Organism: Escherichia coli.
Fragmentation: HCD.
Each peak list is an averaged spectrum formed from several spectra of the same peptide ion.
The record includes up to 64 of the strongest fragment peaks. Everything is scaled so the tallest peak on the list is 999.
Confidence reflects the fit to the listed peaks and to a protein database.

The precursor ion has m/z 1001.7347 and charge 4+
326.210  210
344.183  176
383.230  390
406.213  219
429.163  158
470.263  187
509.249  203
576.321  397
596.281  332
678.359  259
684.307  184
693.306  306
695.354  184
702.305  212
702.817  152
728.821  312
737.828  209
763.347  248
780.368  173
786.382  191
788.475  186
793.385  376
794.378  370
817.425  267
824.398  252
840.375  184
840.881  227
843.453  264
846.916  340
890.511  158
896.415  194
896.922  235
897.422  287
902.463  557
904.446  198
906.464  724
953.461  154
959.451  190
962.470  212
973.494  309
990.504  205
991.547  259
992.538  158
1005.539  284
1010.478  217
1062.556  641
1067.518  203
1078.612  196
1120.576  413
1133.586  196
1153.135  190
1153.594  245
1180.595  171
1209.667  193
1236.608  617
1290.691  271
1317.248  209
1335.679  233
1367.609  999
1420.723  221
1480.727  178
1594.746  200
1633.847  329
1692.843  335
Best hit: AFNNYGLPIPTATGGATQSGYLTLN[Deamidated]LPEMWEVSGYNR
Estimated confidence: more likely than not
Alternative assignments: AFNN[Deamidated]YGLPIPTATGGATQSGYLTLNLPEMWEVSGYNR (less likely)
These differ only in where the modification sits.
Protein match: Long-chain fatty acid transport protein (fadL, P10384)
Species: Escherichia coli
Fragment ions for the leading candidate:
509.249	y4
596.281	y5
695.354	y6
824.398	y7
1010.478	y8
1367.609	y11
684.307	y11++
1480.727	y12
780.368	b7
990.504	b9
896.415	y15-H2O++
896.922	y15-NH3++
953.461	y16-NH3++
763.347	b7-NH3
973.494	b9-NH3
383.230	internal IPTA
897.422	y15-NH3++ isotope